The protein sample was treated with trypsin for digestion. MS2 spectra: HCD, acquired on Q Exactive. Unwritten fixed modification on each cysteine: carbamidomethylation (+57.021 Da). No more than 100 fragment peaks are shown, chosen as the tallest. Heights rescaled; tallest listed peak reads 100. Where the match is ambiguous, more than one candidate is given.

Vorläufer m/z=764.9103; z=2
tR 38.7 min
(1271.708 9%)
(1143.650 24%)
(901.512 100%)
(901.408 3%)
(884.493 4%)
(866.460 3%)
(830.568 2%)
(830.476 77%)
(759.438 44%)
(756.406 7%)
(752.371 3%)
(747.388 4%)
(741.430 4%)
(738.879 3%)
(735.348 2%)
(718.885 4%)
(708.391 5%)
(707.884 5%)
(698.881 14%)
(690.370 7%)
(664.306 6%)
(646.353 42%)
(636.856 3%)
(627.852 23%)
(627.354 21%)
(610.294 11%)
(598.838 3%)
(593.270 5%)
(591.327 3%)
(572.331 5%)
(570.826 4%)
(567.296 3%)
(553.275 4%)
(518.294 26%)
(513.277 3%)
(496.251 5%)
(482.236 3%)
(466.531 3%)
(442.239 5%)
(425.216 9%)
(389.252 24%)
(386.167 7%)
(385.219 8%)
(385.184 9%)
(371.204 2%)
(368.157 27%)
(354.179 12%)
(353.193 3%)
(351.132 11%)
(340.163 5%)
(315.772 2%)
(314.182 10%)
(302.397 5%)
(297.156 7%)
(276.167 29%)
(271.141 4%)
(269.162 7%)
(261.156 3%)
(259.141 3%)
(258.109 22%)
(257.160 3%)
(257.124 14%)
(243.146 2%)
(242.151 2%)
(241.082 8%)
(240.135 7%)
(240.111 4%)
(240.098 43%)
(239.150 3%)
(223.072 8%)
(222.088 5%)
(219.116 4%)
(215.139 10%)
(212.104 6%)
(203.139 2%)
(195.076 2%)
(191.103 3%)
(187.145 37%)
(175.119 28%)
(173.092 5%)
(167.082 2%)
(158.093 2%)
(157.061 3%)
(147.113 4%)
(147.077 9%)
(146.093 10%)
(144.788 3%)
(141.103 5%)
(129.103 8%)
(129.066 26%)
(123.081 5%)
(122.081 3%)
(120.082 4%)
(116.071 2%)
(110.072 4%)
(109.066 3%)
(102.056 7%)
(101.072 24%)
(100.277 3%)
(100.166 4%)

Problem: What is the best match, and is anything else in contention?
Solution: EQQK(+114.04)AALQELTR, probability 99%

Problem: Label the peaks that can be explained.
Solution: 901.512: y8, 830.476: y7, 759.438: y6, 240.098: b2-H2O, 646.353: y5, 187.145: internal LT-CO, 276.167: y2, 175.119: y1, 368.157: b3-H2O, 518.294: y4, 389.252: y3, 101.072: Q immonium, 1143.650: y9, 627.852: y10-H2O++ iso1, 258.109: b2, 627.354: y10-H2O++, 257.124: internal QQ, 610.294: b4-H2O, 314.182: internal K(+114.04)A, 215.139: internal LT, 1271.708: y10, 241.082: b2-NH3, 385.219: internal K(+114.04)AA, 102.056: a1, 386.167: b3, 572.331: y9++, 442.239: b7++, 884.493: y8-NH3, 741.430: y6-H2O, 259.141: y2-NH3, 752.371: b6-H2O, 513.277: internal QK(+114.04)AA, 371.204: internal QK(+114.04), 158.093: y1-NH3, 242.151: internal LQ

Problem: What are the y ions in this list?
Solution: y1, y2, y3, y4, y5, y6, y7, y8, y9 and y10.

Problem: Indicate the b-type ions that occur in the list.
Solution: b2, b3 and b7.